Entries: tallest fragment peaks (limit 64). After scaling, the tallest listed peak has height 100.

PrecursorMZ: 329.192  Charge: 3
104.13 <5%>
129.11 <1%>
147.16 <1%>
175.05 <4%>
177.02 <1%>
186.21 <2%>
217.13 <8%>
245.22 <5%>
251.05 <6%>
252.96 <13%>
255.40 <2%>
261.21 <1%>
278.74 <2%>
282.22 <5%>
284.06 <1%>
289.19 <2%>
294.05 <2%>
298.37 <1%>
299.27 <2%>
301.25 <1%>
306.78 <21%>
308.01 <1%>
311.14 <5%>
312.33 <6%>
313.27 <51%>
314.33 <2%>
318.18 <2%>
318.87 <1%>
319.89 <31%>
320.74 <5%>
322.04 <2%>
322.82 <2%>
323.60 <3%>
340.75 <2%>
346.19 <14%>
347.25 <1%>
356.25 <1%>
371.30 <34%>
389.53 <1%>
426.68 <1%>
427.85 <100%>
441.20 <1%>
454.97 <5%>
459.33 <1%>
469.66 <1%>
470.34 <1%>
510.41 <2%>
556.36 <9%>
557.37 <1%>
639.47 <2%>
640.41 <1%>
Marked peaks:
mz,ion
175.05,y1 +R
289.19,y2 +N
346.19,y3 +G
556.36,y5 +PI
278.74,y5 2+
371.30,y6 2+ +K(cam)
427.85,y7 2+ +L
245.22,b2 +ML
217.13,a2
557.37,y5 iso1
Best hit: MLK(cam)PIGNR 90%
Matched intensity: 48% | Neutral mass: 984.554 Da | Order taken from the database: P4-I5

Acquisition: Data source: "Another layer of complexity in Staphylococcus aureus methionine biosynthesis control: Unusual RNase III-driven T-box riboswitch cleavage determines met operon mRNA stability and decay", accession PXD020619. The origin of the sample is Staphylococcus aureus subsp. aureus str. Newman. Sample details: strain: Newman; material: cells; medium: chemically defined medium without methionine; treatment: methionine addition after methionine deprivation; dose: 10 mM methionine; time: 240 min after methionine addition; method: Orbitrap Elite, label-free. The protein sample was treated with trypsin for digestion. Fragmentation technique: CID. Expect fragment mass errors of up to 0.5 m/z.